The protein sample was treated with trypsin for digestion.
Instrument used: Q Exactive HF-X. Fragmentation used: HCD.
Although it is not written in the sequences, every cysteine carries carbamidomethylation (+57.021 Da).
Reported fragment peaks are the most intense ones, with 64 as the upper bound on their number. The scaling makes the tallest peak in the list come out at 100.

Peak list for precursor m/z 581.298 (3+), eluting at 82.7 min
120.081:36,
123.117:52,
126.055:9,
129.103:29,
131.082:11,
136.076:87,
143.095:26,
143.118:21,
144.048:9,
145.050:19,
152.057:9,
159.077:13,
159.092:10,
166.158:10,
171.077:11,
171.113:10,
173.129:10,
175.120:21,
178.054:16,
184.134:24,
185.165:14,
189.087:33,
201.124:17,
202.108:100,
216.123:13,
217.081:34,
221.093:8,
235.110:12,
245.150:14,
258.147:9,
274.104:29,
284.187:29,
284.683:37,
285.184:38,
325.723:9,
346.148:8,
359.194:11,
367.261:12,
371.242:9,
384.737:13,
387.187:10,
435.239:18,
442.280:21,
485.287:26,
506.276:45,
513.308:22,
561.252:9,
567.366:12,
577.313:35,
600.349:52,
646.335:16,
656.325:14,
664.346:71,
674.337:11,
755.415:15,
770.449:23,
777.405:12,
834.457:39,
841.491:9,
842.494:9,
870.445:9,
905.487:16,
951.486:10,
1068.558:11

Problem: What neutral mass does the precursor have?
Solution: M = (m/z − 1.00728) × 3 = 1740.872 Da.

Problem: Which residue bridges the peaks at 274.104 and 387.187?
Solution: Delta = 113.083; match: leucine or isoleucine (L/I) (residue mass 113.084).

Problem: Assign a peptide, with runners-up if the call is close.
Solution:
1. SEGISSIYAGLSAAIM[+15.9949]R, 0.99

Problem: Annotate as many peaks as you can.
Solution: 136.076: immonium Y | 175.120: y1 | 189.087: a2 | 217.081: b2 | 258.147: int. GIS | 274.104: b3 | 359.194: a4 | 371.242: y3-CH4SO | 387.187: b4 | 435.239: y3 | 442.280: y4-CH4SO | 506.276: y4 | 561.252: b6 | 577.313: y5 | 600.349: y6-CH4SO | 646.335: y6-H2O | 656.325: b7-H2O | 664.346: y6 | 674.337: b7 | 770.449: y8-CH4SO | 834.457: y8 | 841.491: y9-CH4SO | 842.494: y9-CH4SO 13C | 905.487: y9 | 1068.558: y10

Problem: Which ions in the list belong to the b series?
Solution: b2, b3, b4, b6 and b7.

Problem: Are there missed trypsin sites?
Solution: There are none.

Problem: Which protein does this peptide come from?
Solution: Oxoglutarate/malate translocator (Esi_0206_0009, D8LI74), residues 59 to 75.

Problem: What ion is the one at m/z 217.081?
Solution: At m/z 217.081: b2, corresponding to the first 2 residues (SE), charge 1+.